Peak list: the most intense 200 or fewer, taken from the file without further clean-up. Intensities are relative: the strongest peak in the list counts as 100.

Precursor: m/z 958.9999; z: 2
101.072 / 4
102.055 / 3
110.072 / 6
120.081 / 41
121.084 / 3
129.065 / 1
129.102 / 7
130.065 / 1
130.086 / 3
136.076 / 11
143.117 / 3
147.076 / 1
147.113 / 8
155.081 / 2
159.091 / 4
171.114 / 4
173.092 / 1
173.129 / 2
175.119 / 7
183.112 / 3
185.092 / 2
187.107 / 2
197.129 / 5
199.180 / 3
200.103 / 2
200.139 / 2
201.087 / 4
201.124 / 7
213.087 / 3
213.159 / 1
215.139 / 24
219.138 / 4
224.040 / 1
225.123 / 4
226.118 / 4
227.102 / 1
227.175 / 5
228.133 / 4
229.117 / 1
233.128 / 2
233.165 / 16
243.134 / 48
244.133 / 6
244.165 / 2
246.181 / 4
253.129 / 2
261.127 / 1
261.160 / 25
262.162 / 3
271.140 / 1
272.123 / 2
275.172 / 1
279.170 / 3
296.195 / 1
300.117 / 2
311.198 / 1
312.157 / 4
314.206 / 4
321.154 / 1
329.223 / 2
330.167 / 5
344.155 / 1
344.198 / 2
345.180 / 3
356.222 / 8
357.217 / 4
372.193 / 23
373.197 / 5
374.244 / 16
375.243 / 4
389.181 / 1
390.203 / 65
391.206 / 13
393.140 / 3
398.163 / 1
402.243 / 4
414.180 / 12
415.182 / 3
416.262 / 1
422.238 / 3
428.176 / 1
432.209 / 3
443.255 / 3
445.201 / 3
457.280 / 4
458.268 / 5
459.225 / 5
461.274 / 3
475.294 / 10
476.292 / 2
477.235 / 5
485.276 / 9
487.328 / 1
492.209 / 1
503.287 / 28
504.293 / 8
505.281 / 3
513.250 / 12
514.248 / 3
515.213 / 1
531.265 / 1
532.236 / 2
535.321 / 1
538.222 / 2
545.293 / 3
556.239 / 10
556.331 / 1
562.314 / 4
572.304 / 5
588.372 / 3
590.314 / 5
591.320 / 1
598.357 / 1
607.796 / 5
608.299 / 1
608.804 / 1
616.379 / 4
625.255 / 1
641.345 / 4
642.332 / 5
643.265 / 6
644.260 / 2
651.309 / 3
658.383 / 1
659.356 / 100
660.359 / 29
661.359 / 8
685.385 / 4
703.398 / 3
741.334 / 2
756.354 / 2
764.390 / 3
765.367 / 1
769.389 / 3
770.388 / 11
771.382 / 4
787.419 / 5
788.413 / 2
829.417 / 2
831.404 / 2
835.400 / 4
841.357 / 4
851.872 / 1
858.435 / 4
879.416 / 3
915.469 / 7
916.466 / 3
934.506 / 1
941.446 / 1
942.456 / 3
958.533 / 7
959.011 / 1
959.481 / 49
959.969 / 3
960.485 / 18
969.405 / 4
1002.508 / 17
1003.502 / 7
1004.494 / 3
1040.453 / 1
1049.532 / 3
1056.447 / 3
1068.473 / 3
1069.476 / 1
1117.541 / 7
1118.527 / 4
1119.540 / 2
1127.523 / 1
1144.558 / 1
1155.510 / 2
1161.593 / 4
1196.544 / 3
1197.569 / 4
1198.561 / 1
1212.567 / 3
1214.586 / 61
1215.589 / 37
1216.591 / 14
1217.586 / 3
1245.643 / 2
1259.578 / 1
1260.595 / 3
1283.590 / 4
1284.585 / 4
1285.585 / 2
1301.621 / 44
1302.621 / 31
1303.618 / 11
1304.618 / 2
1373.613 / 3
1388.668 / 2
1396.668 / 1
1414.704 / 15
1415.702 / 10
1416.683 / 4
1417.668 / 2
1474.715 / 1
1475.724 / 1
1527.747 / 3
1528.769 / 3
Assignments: 147.11: y1 +K, 246.18: y2 +V, 374.24: y3 +Q, 505.28: y4 +M, 659.36: y6 +PG, 787.42: y7 +Q, 858.44: y8 +A, 1117.54: y11 +DSG, 1214.59: y12 +P, 607.80: y12++, 1301.62: y13 +S, 651.31: y13++, 1414.70: y14 +L, 764.39: y15++ +L, 243.13: b2 +EI, 390.20: b3 +F, 503.29: b4 +L, 616.38: b5 +L, 703.40: b6 +S, 915.47: b8 +PD, 1002.51: b9 +S, 129.10: y1-H2O, 130.09: y1-NH3, 357.22: y3-NH3, 642.33: y6-NH3, 770.39: y7-NH3, 1197.57: y12-NH3, 1283.59: y13-H2O, 1284.59: y13-NH3, 1396.67: y14-H2O, 829.42: y16-NH3++, 225.12: b2-H2O, 372.19: b3-H2O, 485.28: b4-H2O, 598.36: b5-H2O, 685.39: b6-H2O, 102.06: a1, 215.14: a2, 475.29: a4, 588.37: a5, 129.07: internal GA, 155.08: internal PG, 173.13: internal LS-CO, 183.11: internal LS-H2O, 185.09: internal SP, 199.18: internal LL-CO, 200.10: internal AQ, 200.14: internal QV-CO, 201.12: internal LS, 213.09: internal PD, 226.12: internal QP, 227.18: internal LL, 228.13: internal QV, 233.17: internal IF-CO, 261.16: internal IF, 296.20: internal LLS-H2O, 300.12: internal SPD, 314.21: internal LLS, 344.16: internal SGAQ, 414.18: internal QPGM, 428.18: internal PDSGA, 461.27: internal FLLS, 487.33: internal IFLL, 513.25: internal PGMQV, 556.24: internal PDSGAQ, 101.07: immonium Q, 120.08: immonium F, 121.08: immonium F iso1, 262.16: internal IF iso1, 373.20: b3-H2O iso1, 375.24: y3 iso1, 391.21: b3 iso1, 415.18: internal QPGM iso1, 504.29: b4 iso1, 608.30: y12++ iso1, 608.80: y12++ iso2, 660.36: y6 iso1, 661.36: y6 iso2, 916.47: b8 iso1, 1003.50: b9 iso1, 1198.56: y12-NH3 iso1, 1215.59: y12 iso1, 1216.59: y12 iso2, 1217.59: y12 iso3, 1285.59: y13-NH3 iso1, 1302.62: y13 iso1, 1303.62: y13 iso2, 1304.62: y13 iso3, 1415.70: y14 iso1
Ranking:
1. EIFLLSPDSGAQPGMQVK (prob. 0.99)
PTMs: none | Monoisotopic mass: 1915.9713 Da | Error: +7.2 ppm | Share of listed intensity explained: 72% | Backbone bonds with an ion: 15 of 17 | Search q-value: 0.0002 | Order not shown by the fragments: E1-I2, P13-G14

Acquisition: The digest was prepared with trypsin. The measurements were made on Q Exactive.